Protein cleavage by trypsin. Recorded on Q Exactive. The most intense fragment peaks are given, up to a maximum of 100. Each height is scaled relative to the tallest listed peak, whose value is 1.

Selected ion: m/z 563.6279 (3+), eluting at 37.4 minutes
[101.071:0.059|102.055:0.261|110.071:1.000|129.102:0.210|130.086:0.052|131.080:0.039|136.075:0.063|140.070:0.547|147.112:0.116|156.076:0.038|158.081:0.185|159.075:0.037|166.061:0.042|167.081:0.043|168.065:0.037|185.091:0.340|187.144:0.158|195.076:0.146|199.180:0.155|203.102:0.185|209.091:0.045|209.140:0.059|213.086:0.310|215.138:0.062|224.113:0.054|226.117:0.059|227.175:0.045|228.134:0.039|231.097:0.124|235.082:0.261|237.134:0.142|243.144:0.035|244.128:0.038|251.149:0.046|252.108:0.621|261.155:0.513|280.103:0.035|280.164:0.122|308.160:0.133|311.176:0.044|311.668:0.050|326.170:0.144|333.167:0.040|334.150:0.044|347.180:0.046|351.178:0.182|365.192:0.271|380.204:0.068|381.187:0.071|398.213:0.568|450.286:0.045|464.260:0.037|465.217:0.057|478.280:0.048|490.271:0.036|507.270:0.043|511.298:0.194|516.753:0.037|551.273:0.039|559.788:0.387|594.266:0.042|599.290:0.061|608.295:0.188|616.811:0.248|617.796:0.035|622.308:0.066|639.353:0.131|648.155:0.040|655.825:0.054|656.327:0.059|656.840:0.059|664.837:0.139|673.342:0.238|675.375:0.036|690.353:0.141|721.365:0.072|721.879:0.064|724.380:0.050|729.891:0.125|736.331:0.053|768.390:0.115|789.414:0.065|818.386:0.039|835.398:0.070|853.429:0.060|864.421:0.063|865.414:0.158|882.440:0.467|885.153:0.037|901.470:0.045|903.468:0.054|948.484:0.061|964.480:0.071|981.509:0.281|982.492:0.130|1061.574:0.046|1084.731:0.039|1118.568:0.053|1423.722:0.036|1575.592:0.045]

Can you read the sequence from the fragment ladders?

The precursor is at m/z 563.6279, its charge is 3+, and its neutral mass is 1687.862 Da.

Take water plus a proton (19.018) as the start and read the y series from the C-terminus:
y1 147.112: +128.094 = K
y2 261.155: +114.043 = N
y3 398.213: +137.058 = H
y4 511.298: +113.085 = L/I
y5 639.353: +128.055 = Q
y6 768.390: +129.037 = E
y7 882.440: +114.050 = N
y8 981.509: +99.069 = V
y9 1118.568: +137.059 = H
From the final y ion to the whole peptide (MH+): 570.30 = unidentified residues

The steps fix [570.30]HVNEQLHNK, where a mass stands for residues that they leave open. Leu and Ile weigh the same, so both are written L.

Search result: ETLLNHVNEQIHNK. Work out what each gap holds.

- ETLLN: calculated 570.301, observed 570.30
Peptide mass: 1687.864 Da (calculated).

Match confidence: very strong
Matched peaks:
101.071,imm. Q
102.055,a1
110.071,imm. H
129.102,y1-H2O
130.086,y1-NH3
131.080,y2 2+
147.112,y1
187.144,internal TL-CO
199.180,internal LL-CO
203.102,a2
209.140,internal HV-CO
213.086,b2-H2O
215.138,internal TL
224.113,internal NH-CO
227.175,internal LL
228.134,internal LN
231.097,b2
237.134,internal HV
243.144,y2-H2O
244.128,y2-NH3
251.149,internal IH
252.108,internal NH
261.155,y2
311.668,y5-NH3 2+
326.170,b3-H2O
351.178,internal NHV
365.192,internal LNH
380.204,y3-H2O
381.187,y3-NH3
398.213,y3
464.260,internal LNHV
465.217,internal NHVN
511.298,y4
516.753,b9-H2O 2+
551.273,y9-NH3 2+
559.788,y9 2+
608.295,y10-NH3 2+
616.811,y10 2+
639.353,y5
664.837,y11-NH3 2+
673.342,y11 2+
690.353,b6-H2O
729.891,y12 2+
768.390,y6
789.414,b7-H2O
864.421,y7-H2O
865.414,y7-NH3
882.440,y7
903.468,b8-H2O
964.480,y8-NH3
981.509,y8
1118.568,y9